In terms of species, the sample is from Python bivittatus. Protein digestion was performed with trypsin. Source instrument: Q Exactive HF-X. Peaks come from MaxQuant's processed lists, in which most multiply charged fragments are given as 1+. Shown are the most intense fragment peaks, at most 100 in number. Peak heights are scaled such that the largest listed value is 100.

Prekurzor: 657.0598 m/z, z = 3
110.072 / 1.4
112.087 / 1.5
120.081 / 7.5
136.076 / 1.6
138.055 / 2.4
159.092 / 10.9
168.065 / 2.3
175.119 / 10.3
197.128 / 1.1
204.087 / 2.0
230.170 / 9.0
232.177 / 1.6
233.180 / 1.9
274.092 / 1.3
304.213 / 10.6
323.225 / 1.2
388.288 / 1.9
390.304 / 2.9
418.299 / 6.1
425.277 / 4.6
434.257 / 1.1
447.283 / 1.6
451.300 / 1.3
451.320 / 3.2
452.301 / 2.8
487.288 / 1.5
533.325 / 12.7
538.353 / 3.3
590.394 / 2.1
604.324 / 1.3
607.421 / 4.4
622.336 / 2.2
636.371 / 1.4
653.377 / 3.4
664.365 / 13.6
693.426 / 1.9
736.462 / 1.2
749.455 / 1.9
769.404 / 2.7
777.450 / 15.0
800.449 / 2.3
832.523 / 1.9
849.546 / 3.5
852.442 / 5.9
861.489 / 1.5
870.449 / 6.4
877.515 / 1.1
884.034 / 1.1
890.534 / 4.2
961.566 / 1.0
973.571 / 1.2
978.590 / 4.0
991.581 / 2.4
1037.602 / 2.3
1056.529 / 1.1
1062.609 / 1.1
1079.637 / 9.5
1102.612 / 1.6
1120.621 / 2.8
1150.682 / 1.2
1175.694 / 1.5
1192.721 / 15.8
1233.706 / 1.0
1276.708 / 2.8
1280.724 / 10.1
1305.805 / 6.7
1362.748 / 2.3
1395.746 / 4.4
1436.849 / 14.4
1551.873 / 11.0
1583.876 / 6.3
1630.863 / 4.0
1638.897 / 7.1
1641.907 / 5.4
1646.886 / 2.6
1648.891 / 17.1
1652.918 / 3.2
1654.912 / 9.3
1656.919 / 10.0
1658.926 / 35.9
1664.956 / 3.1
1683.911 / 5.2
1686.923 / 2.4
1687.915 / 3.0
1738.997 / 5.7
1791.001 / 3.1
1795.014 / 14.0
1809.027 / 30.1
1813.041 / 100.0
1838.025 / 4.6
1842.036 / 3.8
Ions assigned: y1 (175.119); y2 (607.421); y2(2+) (304.213); y3 (736.462); y4 (849.546); y4(2+) (425.277); y5 (978.590); y6 (1079.637); y7 (1192.721); y8 (1305.805); y9 (1436.849); y10 (1551.873); b1 (418.299); b2 (533.325); b3 (664.365); b4 (777.450); b5 (890.534); b6 (991.581); b7 (1120.621); b8 (1233.706); b9 (1362.748); y2-NH3 (590.394); y4-NH3 (832.523); y5-NH3 (961.566); y6-NH3 (1062.609); y7-NH3 (1175.694); b6-H2O (973.571); b7-H2O (1102.612); a1 (390.304); a3 (636.371); a4 (749.455); imm R-NH3 (112.087)
Proposed peptide: [+304.2071]-LDMILTELEK[+304.2071]R (0.99)
PTMs: a TMTpro tag on the N-terminus and a TMTpro tag on K10
Formula: C75[13C]14H155N17[15N]4O25S
Calculated monoisotopic mass: 1968.1575 Da
Error: +0.0 ppm
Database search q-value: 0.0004
Source protein: 5-phosphohydroxy-L-lysine phospho-lyase (LOC103068075, A0A9F3QSN5)
Position in protein: 429-439
Taxon: Python bivittatus
Observed mass: 1968.158 Da